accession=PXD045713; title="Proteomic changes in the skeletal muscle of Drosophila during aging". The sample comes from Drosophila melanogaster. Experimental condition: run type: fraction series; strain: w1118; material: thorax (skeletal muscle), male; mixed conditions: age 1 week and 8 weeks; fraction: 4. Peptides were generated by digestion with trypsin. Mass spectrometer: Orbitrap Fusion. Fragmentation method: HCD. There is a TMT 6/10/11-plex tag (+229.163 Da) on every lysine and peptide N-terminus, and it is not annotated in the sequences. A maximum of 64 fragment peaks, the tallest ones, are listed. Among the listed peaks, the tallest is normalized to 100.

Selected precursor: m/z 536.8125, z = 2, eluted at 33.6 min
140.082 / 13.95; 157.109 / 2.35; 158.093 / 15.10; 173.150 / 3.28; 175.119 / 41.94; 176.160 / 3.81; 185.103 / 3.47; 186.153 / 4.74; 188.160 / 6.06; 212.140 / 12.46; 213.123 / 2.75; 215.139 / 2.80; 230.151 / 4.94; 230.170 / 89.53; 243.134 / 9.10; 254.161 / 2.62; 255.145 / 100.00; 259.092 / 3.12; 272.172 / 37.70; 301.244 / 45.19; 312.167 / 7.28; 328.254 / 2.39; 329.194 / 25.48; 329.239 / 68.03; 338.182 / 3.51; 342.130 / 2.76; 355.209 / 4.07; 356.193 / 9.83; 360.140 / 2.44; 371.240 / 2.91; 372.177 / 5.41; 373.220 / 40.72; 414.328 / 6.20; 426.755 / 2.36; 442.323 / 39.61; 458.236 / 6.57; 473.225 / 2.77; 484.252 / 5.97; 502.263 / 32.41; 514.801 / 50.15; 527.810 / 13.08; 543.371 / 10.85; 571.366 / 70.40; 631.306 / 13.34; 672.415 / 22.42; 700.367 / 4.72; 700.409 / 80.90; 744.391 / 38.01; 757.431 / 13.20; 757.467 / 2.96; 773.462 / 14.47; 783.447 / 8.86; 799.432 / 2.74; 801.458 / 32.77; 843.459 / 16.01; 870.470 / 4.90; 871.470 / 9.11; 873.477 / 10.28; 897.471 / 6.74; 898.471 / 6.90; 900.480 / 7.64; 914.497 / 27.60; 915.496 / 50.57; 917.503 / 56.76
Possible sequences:
#1 VIEETPR, 99%
Precursor mass error: -2.1 ppm
Share of listed intensity explained: 70%
Cleavages seen: 6 of 6
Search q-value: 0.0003
From protein: Titin (sls, Q9I7U4)
Organism: Drosophila melanogaster
Peak identities: 157.109 y1-H2O; 158.093 y1-NH3; 175.119 y1; 215.139 IE-CO internal; 230.170 tag ion; 243.134 IE internal; 254.161 y2-H2O; 255.145 y2-NH3; 259.092 EE internal; 272.172 y2; 301.244 a1; 329.239 b1; 342.130 EET-H2O internal; 355.209 y3-H2O; 356.193 y3-NH3; 360.140 EET internal; 372.177 IEE internal; 373.220 y3; 414.328 a2; 442.323 b2; 473.225 IEET internal; 484.252 y4-H2O; 502.263 y4; 527.810 precursor-H2O++; 543.371 a3; 571.366 b3; 631.306 y5; 672.415 a4; 700.409 b4; 744.391 y6; 773.462 a5; 783.447 b5-H2O; 801.458 b5